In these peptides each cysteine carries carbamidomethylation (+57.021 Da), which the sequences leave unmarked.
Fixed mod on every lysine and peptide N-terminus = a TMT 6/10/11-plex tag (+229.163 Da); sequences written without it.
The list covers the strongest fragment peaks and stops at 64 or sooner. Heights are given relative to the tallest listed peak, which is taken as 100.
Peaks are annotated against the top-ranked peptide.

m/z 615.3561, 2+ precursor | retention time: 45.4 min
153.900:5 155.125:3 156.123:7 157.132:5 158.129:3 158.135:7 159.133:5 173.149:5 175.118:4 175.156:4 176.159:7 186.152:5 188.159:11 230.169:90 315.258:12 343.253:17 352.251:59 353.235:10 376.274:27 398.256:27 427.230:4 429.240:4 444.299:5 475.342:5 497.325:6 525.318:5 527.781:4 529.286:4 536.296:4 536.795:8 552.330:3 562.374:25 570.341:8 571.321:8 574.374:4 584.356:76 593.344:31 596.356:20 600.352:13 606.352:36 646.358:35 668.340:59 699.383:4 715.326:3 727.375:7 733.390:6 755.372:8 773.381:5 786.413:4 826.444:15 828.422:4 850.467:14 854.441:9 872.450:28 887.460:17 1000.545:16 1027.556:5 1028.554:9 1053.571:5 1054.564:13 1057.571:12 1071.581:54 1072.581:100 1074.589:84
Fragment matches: y1+ +K = 376.274, y2+ +V = 475.342, y3+ +S = 562.374, y4+ +D[+21.9819] = 699.383, y5+ +S = 786.413, y6+ +T = 887.460, b1+ +L = 343.253, b2+ +T = 444.299, b4+ +SD[+21.9819] = 668.340, b5+ +S = 755.372, b6+ +V = 854.441, a1+ = 315.258, a5+ = 727.375, a6+ = 826.444, prec-H2O++ = 606.352, cleaved tag = 230.169
Peptide matches:
* LTSDSVK with a sodium ion in place of a proton (+21.982 Da) (unlocalised) - 90%

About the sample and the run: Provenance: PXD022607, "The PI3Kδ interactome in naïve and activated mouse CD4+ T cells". Source organism: Mus musculus. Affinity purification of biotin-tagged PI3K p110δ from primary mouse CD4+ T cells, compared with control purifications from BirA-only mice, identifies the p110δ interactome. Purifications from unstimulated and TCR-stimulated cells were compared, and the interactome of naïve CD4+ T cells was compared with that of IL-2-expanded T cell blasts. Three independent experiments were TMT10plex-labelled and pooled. Recorded for this sample: material: CD4+ T cell blasts; extract: streptavidin affinity purification; mixed: p110δ-AviTag vs control pull-down, unstimulated vs TCR-stimulated. Digestion enzyme: trypsin. The fragmentation method was HCD, and the measurements were made on Q Exactive Plus.